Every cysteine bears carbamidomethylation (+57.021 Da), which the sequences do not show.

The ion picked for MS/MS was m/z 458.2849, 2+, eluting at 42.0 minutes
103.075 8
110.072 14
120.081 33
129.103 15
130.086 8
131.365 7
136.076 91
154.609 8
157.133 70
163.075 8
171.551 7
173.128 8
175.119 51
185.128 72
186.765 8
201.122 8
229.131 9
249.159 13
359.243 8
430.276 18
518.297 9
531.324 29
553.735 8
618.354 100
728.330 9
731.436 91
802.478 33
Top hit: LALSTAIAR
Probability correct: 0.99
Runners-up: none found
Modifications: none
Molecular formula: C40H74N12O12
Calculated mass: 914.5549 Da
Precursor error: +0.4 ppm
Cleavages seen: 7 of 8
Organism: Homo sapiens
Order not shown by the fragments: I7-A8
Matched peaks: y1 (175.119) | y3 (359.243) | y4 (430.276) | y5 (531.324) | y6 (618.354) | y7 (731.436) | y8 (802.478) | b2 (185.128) | y2-17 (229.131) | a2 (157.133) | int. LS-28 (173.128) | int. LS (201.122)

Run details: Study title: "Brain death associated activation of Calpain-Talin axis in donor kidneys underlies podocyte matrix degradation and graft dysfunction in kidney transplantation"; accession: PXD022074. The sample analysed here came from Homo sapiens. Biopsies homogenised in RIPA with inhibitors; pools of five per outcome separated by SDS-PAGE, lanes cut into horizontal slices, in-gel reduction, alkylation and trypsin digestion; nano-UHPLC-MS/MS on Q Exactive HF, label-free. Sample details: run type: fraction series; material: kidney cortex biopsy, pooled; fraction: gel slice 03. The digestion used trypsin. Instrument = Q Exactive HF.